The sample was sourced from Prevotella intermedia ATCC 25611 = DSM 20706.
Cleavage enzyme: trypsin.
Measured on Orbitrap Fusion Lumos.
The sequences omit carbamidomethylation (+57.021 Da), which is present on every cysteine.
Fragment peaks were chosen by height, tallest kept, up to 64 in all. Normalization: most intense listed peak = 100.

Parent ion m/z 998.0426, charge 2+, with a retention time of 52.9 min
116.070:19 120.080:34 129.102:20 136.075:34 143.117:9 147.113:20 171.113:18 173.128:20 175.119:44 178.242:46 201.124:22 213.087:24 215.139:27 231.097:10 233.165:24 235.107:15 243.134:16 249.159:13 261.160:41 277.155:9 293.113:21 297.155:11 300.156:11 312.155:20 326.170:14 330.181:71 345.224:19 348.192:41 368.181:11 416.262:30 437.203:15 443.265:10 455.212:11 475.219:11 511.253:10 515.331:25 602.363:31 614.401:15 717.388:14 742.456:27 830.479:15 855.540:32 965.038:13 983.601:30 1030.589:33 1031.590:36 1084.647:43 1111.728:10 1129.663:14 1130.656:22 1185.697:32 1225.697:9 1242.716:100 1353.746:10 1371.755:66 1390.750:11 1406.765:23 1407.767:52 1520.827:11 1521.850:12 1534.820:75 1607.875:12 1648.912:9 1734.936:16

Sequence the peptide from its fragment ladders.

Charge 2+ and m/z 998.0426 put the neutral mass of the precursor at 1994.071 Da.

We read the y series from the C-terminus, starting from water plus a proton (19.018):
y1 175.119: +156.101 = R
y3 345.224: +170.105 = a gap that may be A + V, or G + L/I (this step gives no order)
y4 416.262: +71.038 = A
y5 515.331: +99.069 = V
y6 614.401: +99.070 = V
y7 742.456: +128.055 = Q
y8 855.540: +113.084 = L/I
y9 983.601: +128.061 = Q
y10 1084.647: +101.046 = T
y11 1185.697: +101.050 = T
y12 1242.716: +57.019 = G
y13 1371.755: +129.039 = E
y14 1534.820: +163.065 = Y
y16 1734.936: +200.116 = a gap that may be L/I + S, or T + V (this step gives no order)
Remainder from the last y ion to MH+: 260.14 = a gap that may be F + L/I (this step gives no order)

b series, read from the N-terminus, starting from a proton (1.007):
b2 261.160: +260.153 = a gap that may be F + L/I (this step gives no order)
b3 348.192: +87.032 = S

The complement of y 1534.820 lies 113.07 from b 348.192: L/I

So far the sequence reads [260.153 Da]SLYEGTTQLQVVA[170.105 Da]R, with masses in place of the unread parts. Mass does not tell L from I, so L stands for either.

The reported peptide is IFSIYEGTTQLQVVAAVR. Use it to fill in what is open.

Gap 260.153 -> IF (260.152)
Gap 170.105 -> AV (170.106)
Peptide mass: 1994.084 Da (calculated).

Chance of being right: 90%
Peak annotations:
- 120.080: Imm-F
- 136.075: Imm-Y
- 143.117: internal-VA-CO
- 171.113: internal-VA
- 173.128: internal-SI-CO
- 175.119: y1
- 201.124: internal-SI
- 233.165: a2
- 235.107: internal-FS
- 249.159: internal-IY-CO
- 261.160: b2
- 277.155: internal-IY
- 293.113: internal-YE
- 330.181: b3-H2O
- 345.224: y3
- 348.192: b3
- 416.262: y4
- 443.265: b4-H2O
- 511.253: internal-FSIY
- 515.331: y5
- 614.401: y6
- 742.456: y7
- 855.540: y8
- 983.601: y9
- 1084.647: y10
- 1185.697: y11
- 1225.697: y12-NH3
- 1242.716: y12
- 1353.746: y13-H2O
- 1371.755: y13
- 1534.820: y14
- 1734.936: y16